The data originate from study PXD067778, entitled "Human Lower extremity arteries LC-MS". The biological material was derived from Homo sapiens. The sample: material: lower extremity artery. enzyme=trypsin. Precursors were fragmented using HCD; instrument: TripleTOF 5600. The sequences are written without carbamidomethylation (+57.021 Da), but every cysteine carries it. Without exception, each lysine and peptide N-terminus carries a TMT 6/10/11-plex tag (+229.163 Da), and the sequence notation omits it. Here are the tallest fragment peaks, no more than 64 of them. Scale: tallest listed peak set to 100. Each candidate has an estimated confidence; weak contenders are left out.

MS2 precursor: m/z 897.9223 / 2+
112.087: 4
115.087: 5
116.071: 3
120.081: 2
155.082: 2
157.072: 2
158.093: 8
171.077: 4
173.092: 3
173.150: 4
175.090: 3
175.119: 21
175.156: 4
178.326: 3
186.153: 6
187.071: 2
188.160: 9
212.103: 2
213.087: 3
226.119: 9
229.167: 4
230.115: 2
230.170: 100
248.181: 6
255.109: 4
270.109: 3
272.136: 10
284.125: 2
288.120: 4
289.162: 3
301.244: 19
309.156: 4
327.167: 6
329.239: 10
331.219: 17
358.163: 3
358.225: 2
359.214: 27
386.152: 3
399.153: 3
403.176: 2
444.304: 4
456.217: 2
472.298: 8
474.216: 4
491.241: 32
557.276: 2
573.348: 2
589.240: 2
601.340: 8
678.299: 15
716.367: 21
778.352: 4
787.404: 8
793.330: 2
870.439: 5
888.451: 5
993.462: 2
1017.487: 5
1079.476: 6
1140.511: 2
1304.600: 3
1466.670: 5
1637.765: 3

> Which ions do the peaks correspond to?
175.119	y1
289.162	y2
491.241	y4
778.352	y7
1079.476	y10
359.214	b1
472.298	b2
601.340	b3
716.367	b4
787.404	b5
888.451	b6
1017.487	b7
1304.600	b10
158.093	y1-NH3
272.136	y2-NH3
403.176	y3-NH3
474.216	y4-NH3
589.240	y5-NH3
870.439	b6-H2O
331.219	a1
444.304	a2
573.348	a3
155.082	int AT-H2O
173.092	int AT
187.071	int DA
270.109	int DAT-H2O
288.120	int DAT
358.163	int LED
112.087	imm(R-NH3)
230.170	tag ion

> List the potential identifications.
ELEDATETADAMNR
Estimated confidence: almost certain

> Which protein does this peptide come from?
Myosin-9 (MYH9, P35579), residues 1899 to 1912.

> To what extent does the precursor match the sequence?
Calculated m/z 897.9225 implies an error of -0.2 ppm.

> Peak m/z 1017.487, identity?
m/z 1017.487 is identified as b7, representing the first 7 residues (ELEDATE), charge 1+.